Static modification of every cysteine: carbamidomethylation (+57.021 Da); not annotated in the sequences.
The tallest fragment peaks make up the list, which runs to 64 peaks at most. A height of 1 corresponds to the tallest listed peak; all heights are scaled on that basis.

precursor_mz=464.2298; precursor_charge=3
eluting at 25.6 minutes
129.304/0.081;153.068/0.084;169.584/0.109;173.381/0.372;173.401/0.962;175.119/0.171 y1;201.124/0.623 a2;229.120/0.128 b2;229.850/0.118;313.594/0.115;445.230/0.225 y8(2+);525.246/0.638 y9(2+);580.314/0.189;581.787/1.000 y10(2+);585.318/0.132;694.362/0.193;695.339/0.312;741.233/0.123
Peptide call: DILCGDVTDARR - strong, 90%
Modified residues: only the fixed ones | Formula: C55H95N19O21S | Mass error: +0.4 ppm | Explained intensity: 50% | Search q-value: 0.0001 | Taxon: Ferrimicrobium acidiphilum | Precursor neutral mass: 1389.668 Da

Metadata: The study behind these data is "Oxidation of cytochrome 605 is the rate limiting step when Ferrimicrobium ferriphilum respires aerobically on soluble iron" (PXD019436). Organism(s): Ferrimicrobium acidiphilum DSM 19497. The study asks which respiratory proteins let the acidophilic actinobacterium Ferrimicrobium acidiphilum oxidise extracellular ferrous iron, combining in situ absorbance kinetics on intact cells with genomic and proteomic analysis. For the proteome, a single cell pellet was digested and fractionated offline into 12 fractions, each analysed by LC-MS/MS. The protein sample was treated with trypsin for digestion. Instrument: Orbitrap Fusion, HCD.